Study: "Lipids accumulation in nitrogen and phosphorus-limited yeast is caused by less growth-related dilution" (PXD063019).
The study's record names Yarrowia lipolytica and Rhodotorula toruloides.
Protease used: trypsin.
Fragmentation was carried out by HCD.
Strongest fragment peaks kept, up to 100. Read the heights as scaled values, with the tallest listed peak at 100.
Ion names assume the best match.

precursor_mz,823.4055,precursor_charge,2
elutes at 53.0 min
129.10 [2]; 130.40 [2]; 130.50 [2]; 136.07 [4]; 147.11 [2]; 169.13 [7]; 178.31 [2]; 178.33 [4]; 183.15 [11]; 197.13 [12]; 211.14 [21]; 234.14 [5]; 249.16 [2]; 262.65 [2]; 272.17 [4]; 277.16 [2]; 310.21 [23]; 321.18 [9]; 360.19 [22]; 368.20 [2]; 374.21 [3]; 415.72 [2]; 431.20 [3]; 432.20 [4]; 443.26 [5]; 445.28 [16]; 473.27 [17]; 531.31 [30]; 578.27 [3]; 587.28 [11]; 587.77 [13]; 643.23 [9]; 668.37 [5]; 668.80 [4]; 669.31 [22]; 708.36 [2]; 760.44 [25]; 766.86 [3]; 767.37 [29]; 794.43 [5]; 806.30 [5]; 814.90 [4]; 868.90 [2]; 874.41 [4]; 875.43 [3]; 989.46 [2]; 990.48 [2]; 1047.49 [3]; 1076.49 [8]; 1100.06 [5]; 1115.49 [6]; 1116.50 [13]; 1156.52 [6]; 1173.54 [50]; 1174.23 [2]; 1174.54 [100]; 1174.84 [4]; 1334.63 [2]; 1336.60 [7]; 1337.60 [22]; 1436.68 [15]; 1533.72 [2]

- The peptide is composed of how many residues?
  Length: 15 residues.

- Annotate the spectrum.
  1173.54 y11, 531.31 y5, 310.21 b3, 360.19 internal PVY, 211.14 b2, 473.27 b4, 445.28 a4, 587.77 y11^2 isotope, 183.15 a2, 587.28 y11^2, 643.23 internal PSDNND, 321.18 y3, 1076.49 y10, 1336.60 y12, 1156.52 y11-NH3, 1115.49 b10, 234.14 y2, 668.80 y12^2, 136.07 imm Y, 874.41 y8, 814.90 precursor-NH3^2, 578.27 y11-H2O^2, 766.86 y14^2, 989.46 y9, 147.11 y1, 129.10 y1-H2O

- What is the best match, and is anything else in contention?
  1. LPVYPSDNNDPLSSK (confidence 0.99)

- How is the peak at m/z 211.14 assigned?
  Ion b2 is the peak at m/z 211.14: the first 2 residues (LP), charge 1+.

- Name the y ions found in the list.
  y1, y2, y3, y5, y8, y9, y10, y11, y12 and y14.

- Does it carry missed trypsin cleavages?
  None were missed.

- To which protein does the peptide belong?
  RHTO0S01e13982g1_1 (RHTO0S_01e13982g, A0A061AEY6, Rhodotorula toruloides), residues 9 to 23 (other genes whose proteins hold it: 2).